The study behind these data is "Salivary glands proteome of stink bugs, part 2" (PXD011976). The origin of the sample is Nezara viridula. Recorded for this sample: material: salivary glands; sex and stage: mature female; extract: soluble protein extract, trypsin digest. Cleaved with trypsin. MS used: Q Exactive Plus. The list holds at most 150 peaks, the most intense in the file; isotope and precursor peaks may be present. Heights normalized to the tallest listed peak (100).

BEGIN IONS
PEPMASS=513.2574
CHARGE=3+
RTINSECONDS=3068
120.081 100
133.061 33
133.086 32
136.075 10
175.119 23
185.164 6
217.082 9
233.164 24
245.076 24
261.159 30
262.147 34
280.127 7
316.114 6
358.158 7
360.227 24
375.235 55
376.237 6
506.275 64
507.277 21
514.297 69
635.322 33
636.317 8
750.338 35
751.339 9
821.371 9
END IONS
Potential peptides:
1. IFVLDEADEMLSR | 99%
Mods: none; Elemental formula: C67H108N16O23S; Explained intensity: 76%; Bond coverage: 9 of 12; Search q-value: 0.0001; Protein's organism: Nezara viridula; Order not fixed by the main ion series: I1-F2, L4-E6
Interpreted peaks: 120.081 = immonium F, 175.119 = y1, 217.082 = int. DE-CO, 233.164 = a2, 245.076 = int. DE, 261.159 = b2, 262.147 = y2, 316.114 = int. DEA, 358.158 = int. LDE, 360.227 = b3, 375.235 = y3, 376.237 = y3 M+1, 506.275 = y4, 507.277 = y4 M+1, 635.322 = y5, 750.338 = y6, 751.339 = y6 M+1, 821.371 = y7